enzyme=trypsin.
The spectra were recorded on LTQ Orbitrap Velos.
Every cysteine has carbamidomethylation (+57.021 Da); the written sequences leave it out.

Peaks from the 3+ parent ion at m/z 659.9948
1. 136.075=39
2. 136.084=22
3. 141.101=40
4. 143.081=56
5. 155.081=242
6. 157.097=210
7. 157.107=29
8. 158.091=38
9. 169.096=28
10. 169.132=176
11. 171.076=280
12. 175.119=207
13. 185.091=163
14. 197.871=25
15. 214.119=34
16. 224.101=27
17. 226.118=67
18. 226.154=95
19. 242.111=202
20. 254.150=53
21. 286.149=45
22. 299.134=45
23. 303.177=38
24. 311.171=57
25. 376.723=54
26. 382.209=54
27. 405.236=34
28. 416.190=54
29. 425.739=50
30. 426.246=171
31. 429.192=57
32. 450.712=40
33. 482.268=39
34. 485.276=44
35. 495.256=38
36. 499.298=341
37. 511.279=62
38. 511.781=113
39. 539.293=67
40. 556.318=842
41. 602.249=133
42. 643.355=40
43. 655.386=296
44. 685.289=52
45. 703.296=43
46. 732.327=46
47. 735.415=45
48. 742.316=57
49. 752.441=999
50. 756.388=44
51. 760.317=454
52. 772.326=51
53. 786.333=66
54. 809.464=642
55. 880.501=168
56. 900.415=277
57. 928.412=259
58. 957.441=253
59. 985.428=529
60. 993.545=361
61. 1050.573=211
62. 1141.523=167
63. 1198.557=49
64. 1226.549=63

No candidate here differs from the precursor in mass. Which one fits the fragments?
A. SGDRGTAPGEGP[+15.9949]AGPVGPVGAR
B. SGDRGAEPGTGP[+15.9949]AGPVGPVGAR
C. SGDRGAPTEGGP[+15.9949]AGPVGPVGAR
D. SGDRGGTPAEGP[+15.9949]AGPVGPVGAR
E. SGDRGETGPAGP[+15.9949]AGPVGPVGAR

E

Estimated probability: 90%
Assignments: 141.101 [internal PA-28] | 143.081 [internal GP[+15.9949]-28] | 155.081 [internal GP] | 157.097 [internal VG] | 157.107 [y1-18] | 158.091 [y1-17] | 169.096 [internal PA] | 171.076 [internal GP[+15.9949]] | 175.119 [y1] | 185.091 [internal P[+15.9949]A] | 226.118 [internal GPA] | 242.111 [internal AGP[+15.9949]] | 254.150 [internal GPV] | 286.149 [y3-17] | 299.134 [internal GP[+15.9949]AG] | 303.177 [y3] | 311.171 [internal GPVG] | 376.723 [y8^2] | 405.236 [y9^2] | 416.190 [b4] | 429.192 [b9^2] | 482.268 [y5-17] | 495.256 [internal P[+15.9949]AGPVG] | 499.298 [y5] | 539.293 [y6-17] | 556.318 [y6] | 602.249 [b6] | 655.386 [y7] | 685.289 [b7-18] | 703.296 [b7] | 732.327 [a8] | 735.415 [y8-17] | 742.316 [b8-18] | 752.441 [y8] | 760.317 [b8] | 809.464 [y9] | 880.501 [y10] | 900.415 [a10] | 928.412 [b10] | 957.441 [a11] | 985.428 [b11] | 993.545 [y11] | 1050.573 [y12] | 1226.549 [b14]